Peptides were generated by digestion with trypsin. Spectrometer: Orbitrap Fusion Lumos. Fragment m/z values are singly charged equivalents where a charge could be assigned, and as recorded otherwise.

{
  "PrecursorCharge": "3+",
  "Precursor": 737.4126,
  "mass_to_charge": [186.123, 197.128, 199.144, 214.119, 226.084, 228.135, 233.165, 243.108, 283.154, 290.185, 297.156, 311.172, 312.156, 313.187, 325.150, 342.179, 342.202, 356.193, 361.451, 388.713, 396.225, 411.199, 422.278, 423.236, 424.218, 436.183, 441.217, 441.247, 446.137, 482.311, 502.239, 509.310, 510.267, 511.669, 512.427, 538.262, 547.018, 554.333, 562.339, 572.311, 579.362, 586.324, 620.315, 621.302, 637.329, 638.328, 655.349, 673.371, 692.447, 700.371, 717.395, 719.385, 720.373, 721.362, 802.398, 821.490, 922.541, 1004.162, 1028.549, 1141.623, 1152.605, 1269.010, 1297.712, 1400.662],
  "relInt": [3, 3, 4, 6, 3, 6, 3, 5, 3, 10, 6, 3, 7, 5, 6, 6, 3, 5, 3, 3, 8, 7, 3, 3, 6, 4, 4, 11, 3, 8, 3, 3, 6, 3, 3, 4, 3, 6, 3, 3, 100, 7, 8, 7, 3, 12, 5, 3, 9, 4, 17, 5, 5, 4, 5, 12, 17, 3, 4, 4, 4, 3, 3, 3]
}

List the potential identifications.
VVNQLYPVDLFTELPPPIR [almost certain]

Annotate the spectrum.
| m/z | ion |
|---|---|
| 482.311 | y4 |
| 579.362 | y5 |
| 290.185 | y5++ |
| 692.447 | y6 |
| 821.490 | y7 |
| 922.541 | y8 |
| 1297.712 | y11 |
| 199.144 | b2 |
| 313.187 | b3 |
| 441.247 | b4 |
| 554.333 | b5 |
| 717.395 | b6 |
| 1028.549 | b9 |
| 1141.623 | b10 |
| 562.339 | y5-NH3 |
| 423.236 | b4-H2O |
| 424.218 | b4-NH3 |
| 700.371 | b6-NH3 |
| 186.123 | int(VN-CO) |
| 197.128 | int(PV) |
| 214.119 | int(VN) |
| 243.108 | int(NQ) |
| 312.156 | int(PVD) |
| 342.179 | int(VNQ) |
| 356.193 | int(NQL) |
| 572.311 | int(PVDLF) |

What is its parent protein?
SED5-binding protein 2 (SFB2, P53953), residues 67 to 85.

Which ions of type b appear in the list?
b2, b3, b4, b5, b6, b9 and b10.